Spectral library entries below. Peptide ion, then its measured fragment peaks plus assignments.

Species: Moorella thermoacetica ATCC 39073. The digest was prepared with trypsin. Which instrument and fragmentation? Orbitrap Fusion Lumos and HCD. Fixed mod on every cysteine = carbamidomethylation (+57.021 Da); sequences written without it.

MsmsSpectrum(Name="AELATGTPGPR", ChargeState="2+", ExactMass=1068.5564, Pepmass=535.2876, mass=[110.071,115.087,120.081,121.287,129.103,129.111,130.087,134.772,136.076,143.119,145.097,147.113,149.045,155.081,157.134,158.092,171.149,173.092,173.128,175.119,178.234,178.254,181.097,185.129,199.144,201.067,201.087,201.121,215.139,235.722,244.166,249.160,255.147,257.852,258.144,272.130,272.173,286.179,299.062,306.025,314.171,319.141,322.189,334.180,342.171,360.176,366.215,369.700,385.211,404.725,409.221,415.040,417.235,426.243,436.229,469.157,485.204,502.684,503.195,504.732,517.274,527.294,584.316,588.303,593.282,641.341,659.307,667.350,685.362,699.301,738.391,756.401,771.334,800.392,851.475,869.489,870.397], h=[85,27,29,21,144,20,71,22,150,43,29,107,34,94,152,42,147,458,51,266,104,274,33,119,92,51,740,37,92,31,61,45,46,33,36,31,52,41,98,31,320,33,51,72,38,50,42,93,80,45,158,38,50,525,37,36,62,149,39,70,58,95,533,46,53,46,46,110,999,45,188,1000,70,48,118,485,162], annotation=["","","","","","","","","","","","","","internal PG","internal LA-CO","y1-NH3","","a2","","y1","","","","internal LA","","","b2","","","","","","y2-NH3","","","","y2","a3","","","b3","","","y7-H2O++","","","","y8-H2O++","b4","","y4-NH3","","","y4","","","","","","","","y5","y6","","","","","y7-H2O","y7","","y8-H2O","y8","","","y9-H2O","y9",""])
P(correct): 0.99